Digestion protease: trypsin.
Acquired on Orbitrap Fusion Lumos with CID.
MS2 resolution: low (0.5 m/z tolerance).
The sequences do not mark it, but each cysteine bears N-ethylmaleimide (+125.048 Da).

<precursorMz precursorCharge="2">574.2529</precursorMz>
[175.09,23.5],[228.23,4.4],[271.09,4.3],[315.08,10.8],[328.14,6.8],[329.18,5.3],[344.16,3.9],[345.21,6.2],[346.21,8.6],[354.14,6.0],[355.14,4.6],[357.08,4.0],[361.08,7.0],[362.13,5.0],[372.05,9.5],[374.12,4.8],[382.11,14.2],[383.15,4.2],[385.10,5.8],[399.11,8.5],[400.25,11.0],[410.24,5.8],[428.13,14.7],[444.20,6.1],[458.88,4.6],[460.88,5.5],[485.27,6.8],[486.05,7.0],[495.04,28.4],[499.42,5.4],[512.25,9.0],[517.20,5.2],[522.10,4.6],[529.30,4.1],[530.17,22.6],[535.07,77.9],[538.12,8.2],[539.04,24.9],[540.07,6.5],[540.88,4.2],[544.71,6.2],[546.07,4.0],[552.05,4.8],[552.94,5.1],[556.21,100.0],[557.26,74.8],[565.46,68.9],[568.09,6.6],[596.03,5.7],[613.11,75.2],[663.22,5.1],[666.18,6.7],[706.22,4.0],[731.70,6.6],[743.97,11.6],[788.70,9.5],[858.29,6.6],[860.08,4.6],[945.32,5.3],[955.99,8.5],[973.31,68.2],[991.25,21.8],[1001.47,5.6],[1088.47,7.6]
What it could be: {"RCLDMNDR": 0.98}
Modifications: only the fixed ones | Molecular formula: C44H74N16O16S2 | Monoisotopic mass: 1146.4910 Da | Precursor error: +0.2 ppm | Matched intensity: 40% | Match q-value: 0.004
Assignments:
| m/z | ion |
|---|---|
| 535.07 | y4 |
| 613.11 | b4 |
| 565.46 | precursor-H2O++ |
| 973.31 | b7 |
| 175.09 | y1 |
| 991.25 | y7 |
| 382.11 | y6++ |
| 858.29 | b6 |
| 385.10 | b2 |
| 596.03 | b4-NH3 |
| 357.08 | a2 |